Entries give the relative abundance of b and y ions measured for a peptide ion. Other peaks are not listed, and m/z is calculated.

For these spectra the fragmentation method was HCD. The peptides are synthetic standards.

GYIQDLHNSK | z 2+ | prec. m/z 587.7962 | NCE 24
147.113, 5 = y1
221.092, 39 = b2
234.145, 9 = y2
334.176, 25 = b3
348.188, 22 = y3
357.182, 4 = y6^2
421.212, 18 = y7^2
462.235, 4 = b4
477.754, 100 = y8^2
485.247, 24 = y4
559.285, 13 = y9^2
577.262, 7 = b5
598.331, 22 = y5
690.346, 5 = b6
713.358, 51 = y6
827.405, 13 = b7
841.416, 78 = y7
941.448, 8 = b8
954.500, 31 = y8
1028.480, 5 = b9

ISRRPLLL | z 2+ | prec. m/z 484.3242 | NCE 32
132.102, 6 = y1
201.123, 3 = b2
245.186, 7 = y2
257.166, 1 = b4^2
305.693, 1 = b5^2
357.224, 2 = b3
362.235, 5 = b6^2
384.266, 3 = y6^2
418.777, 10 = b7^2
427.782, 100 = y7^2
455.323, 3 = y4
513.326, 5 = b4
611.424, 4 = y5
723.462, 1 = b6
854.557, 1 = y7

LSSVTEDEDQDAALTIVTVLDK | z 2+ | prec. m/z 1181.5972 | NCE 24
147.113, 17 = y1
262.140, 25 = y2
288.155, 12 = b3
375.224, 100 = y3
387.224, 11 = b4
474.292, 26 = y4
488.271, 13 = b5
575.340, 99 = y5
617.314, 15 = b6
674.408, 85 = y6
732.341, 11 = b7
787.492, 35 = y7
861.384, 15 = b8
888.540, 58 = y8
976.411, 16 = b9
988.489, 24 = y18^2
1001.624, 60 = y9
1072.661, 42 = y10
1143.698, 31 = y11
1219.496, 16 = b11
1258.725, 43 = y12
1290.533, 13 = b12
1361.570, 11 = b13
1386.784, 34 = y13
1474.654, 16 = b14
1501.811, 35 = y14
1630.853, 11 = y15
1745.880, 42 = y16
1874.923, 24 = y17
1975.971, 18 = y18

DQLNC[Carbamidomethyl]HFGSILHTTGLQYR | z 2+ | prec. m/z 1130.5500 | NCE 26
175.119, 19 = y1
244.093, 15 = b2
338.182, 11 = y2
357.177, 6 = b3
466.241, 14 = y3
471.220, 5 = b4
579.325, 5 = y4
631.250, 14 = b5
636.346, 24 = y5
737.394, 28 = y6
768.309, 36 = b6
815.428, 29 = y14^2
838.442, 60 = y7
895.444, 34 = y15^2
915.378, 47 = b7
952.465, 34 = y16^2
972.399, 12 = b8
975.501, 62 = y8
1009.007, 31 = y17^2
1043.494, 6 = b18^2
1059.431, 9 = b9
1073.036, 100 = y18^2
1088.585, 54 = y9
1172.515, 16 = b10
1201.669, 11 = y10
1285.599, 20 = b11
1288.701, 8 = y11
1345.722, 35 = y12
1422.658, 11 = b12
1492.791, 11 = y13

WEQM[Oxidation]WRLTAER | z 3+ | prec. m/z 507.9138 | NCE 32
175.119, 31 = y1
304.162, 3 = y2
316.129, 9 = b2
373.219, 16 = y6^2
375.199, 12 = y3
466.259, 16 = y7^2
476.246, 16 = y4
539.777, 18 = y8^2
589.330, 16 = y5
603.806, 72 = y9^2
668.327, 100 = y10^2

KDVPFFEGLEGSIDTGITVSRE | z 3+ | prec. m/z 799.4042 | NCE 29
148.060, 56 = y1
244.129, 6 = b2
304.162, 8 = y2
343.198, 42 = b3
391.194, 36 = y3
490.262, 32 = y4
581.793, 8 = b10^2
587.319, 15 = b5
591.310, 100 = y5
653.819, 10 = b12^2
704.394, 25 = y6
734.387, 17 = b6
761.415, 78 = y7
846.909, 7 = b16^2
862.463, 45 = y8
863.430, 29 = b7
903.451, 7 = b17^2
920.451, 17 = b8
977.490, 85 = y9
1033.535, 24 = b9
1090.574, 12 = y10
1125.076, 9 = b21^2
1162.578, 13 = b10
1234.627, 13 = y12
1306.631, 14 = b12

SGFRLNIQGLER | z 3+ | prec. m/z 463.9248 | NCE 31
145.061, 7 = b2
175.119, 20 = y1
209.126, 1 = y3^2
224.619, 1 = b4^2
237.637, 1 = y4^2
281.161, 1 = b5^2
304.162, 9 = y2
338.182, 8 = b6^2
358.208, 1 = y6^2
394.724, 3 = b7^2
417.246, 6 = y3
448.230, 7 = b4
474.267, 100 = y4
549.823, 5 = y9^2
561.314, 7 = b5
602.326, 42 = y5
623.357, 19 = y10^2
651.867, 15 = y11^2
675.357, 85 = b6
715.410, 5 = y6
788.441, 17 = b7
829.453, 3 = y7
916.500, 1 = b8
942.537, 1 = y8
973.521, 2 = b9

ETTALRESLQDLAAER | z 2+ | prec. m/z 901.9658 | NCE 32
175.119, 48 = y1
231.098, 4 = b2
304.162, 3 = y2
332.145, 4 = b3
375.199, 6 = y3
403.182, 7 = b4
446.236, 8 = y4
516.266, 5 = b5
559.320, 94 = y5
622.810, 17 = b11^2
644.336, 5 = y11^2
672.367, 8 = b6
674.347, 10 = y6
679.352, 4 = b12^2
700.878, 4 = y12^2
736.397, 5 = y13^2
786.921, 4 = y14^2
801.410, 7 = b7
802.405, 11 = y7
837.444, 59 = y15^2
915.489, 10 = y8
1001.526, 4 = b9
1002.521, 21 = y9
1129.585, 10 = b10
1131.564, 30 = y10
1244.612, 100 = b11
1357.696, 10 = b12
1428.733, 12 = b13
1471.786, 4 = y13
1499.770, 7 = b14
1628.813, 27 = b15

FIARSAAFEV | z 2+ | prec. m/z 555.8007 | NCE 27
118.086, 35 = y1
247.129, 15 = y2
261.160, 14 = b2
323.687, 1 = b6^2
332.197, 1 = b3
359.206, 7 = b7^2
394.197, 6 = y3
432.740, 10 = b8^2
465.234, 2 = y4
497.261, 17 = b9^2
575.330, 2 = b5
646.367, 13 = b6
717.404, 70 = b7
779.405, 3 = y7
850.442, 31 = y8
864.473, 100 = b8
963.526, 2 = y9
993.515, 60 = b9

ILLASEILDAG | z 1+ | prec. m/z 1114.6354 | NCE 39
147.076, 1 = y2
227.175, 100 = b2
262.103, 1 = y3
340.259, 32 = b3
411.297, 8 = b4
498.329, 2 = b5
627.371, 5 = b6
740.455, 1 = b7

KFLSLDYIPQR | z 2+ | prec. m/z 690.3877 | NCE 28
175.119, 16 = y1
276.171, 34 = b2
303.178, 3 = y2
389.255, 34 = b3
400.230, 100 = y3
476.287, 12 = b4
513.314, 18 = y4
552.806, 2 = y9^2
589.371, 23 = b5
626.340, 4 = y10^2
676.378, 71 = y5
704.398, 35 = b6
791.405, 69 = y6
867.461, 12 = b7
904.489, 37 = y7
980.545, 29 = b8
991.521, 98 = y8
1104.605, 93 = y9
1205.656, 2 = b10
1251.673, 47 = y10

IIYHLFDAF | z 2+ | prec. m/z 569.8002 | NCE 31
166.086, 100 = y1
227.175, 8 = b2
237.123, 16 = y2
513.258, 20 = y8^2
527.298, 32 = b4
640.382, 26 = b5
749.362, 6 = y6
787.450, 9 = b6
902.477, 44 = b7
912.425, 12 = y7
973.514, 19 = b8

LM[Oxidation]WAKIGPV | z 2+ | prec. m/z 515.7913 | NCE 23
118.086, 1 = y1
215.139, 7 = y2
261.127, 42 = b2
272.160, 5 = y3
385.245, 3 = y4
385.732, 2 = y7^2
408.725, 1 = b7^2
447.206, 8 = b3
457.252, 2 = b8^2
459.249, 23 = y8^2
513.340, 7 = y5
518.243, 4 = b4
584.377, 20 = y6
646.338, 2 = b5
759.422, 4 = b6
770.456, 100 = y7
816.444, 6 = b7
917.491, 4 = y8